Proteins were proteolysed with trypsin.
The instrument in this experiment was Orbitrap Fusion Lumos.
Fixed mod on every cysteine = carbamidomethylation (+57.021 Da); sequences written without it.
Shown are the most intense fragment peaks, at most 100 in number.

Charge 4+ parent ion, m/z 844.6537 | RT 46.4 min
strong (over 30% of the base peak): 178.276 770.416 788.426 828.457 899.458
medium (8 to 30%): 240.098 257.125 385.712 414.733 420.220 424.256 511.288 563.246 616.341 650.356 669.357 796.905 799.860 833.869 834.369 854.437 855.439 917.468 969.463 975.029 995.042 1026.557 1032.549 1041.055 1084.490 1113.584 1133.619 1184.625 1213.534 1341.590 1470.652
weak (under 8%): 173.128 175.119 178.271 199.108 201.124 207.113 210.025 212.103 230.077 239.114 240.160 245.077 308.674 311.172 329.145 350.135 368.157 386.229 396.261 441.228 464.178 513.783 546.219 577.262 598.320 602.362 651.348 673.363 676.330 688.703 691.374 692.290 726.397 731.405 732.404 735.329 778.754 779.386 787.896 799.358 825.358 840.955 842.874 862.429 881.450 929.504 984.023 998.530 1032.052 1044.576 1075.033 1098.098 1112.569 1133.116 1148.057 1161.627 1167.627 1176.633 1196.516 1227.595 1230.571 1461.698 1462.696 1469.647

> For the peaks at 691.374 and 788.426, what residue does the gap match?
The observed gap, 97.052, agrees with the residue mass of proline (P), 97.053.

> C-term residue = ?
Arginine, i.e. R.

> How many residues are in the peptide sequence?
Its length is 32 residues.

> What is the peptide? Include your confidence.
LPNVSSAGQDDEQQQSVISFDNVEPGTISTGR, confident, 98%

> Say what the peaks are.
y1 (175.119); y4 (420.220); y7 (691.374); y8 (788.426); y9 (917.468); y15 2+ (796.905); b4 (424.256); b5 (511.288); b6 (598.320); b7 (669.357); b9 (854.437); b10 (969.463); b11 (1084.490); b12 (1213.534); b13 (1341.590); b14 (1469.647); y6-H2O (616.341); y6-H2O 2+ (308.674); y7-H2O (673.363); y8-H2O (770.416); y8-H2O 2+ (385.712); y9-H2O (899.458); y10-H2O (998.530); y11-H2O (1112.569); y12-H2O (1227.595); y14-H2O (1461.698); y15-H2O 2+ (787.896); b7-H2O (651.348); b12-NH3 (1196.516); a4 (396.261); IS-CO internal (173.128); IS internal (201.124); PN internal (212.103); DN internal (230.077); DE internal (245.077); QQ internal (257.125); PNV internal (311.172); DNV internal (329.145); SFD internal (350.135); SFDN internal (464.178); b9 13C (855.439); y14-H2O 13C (1462.696)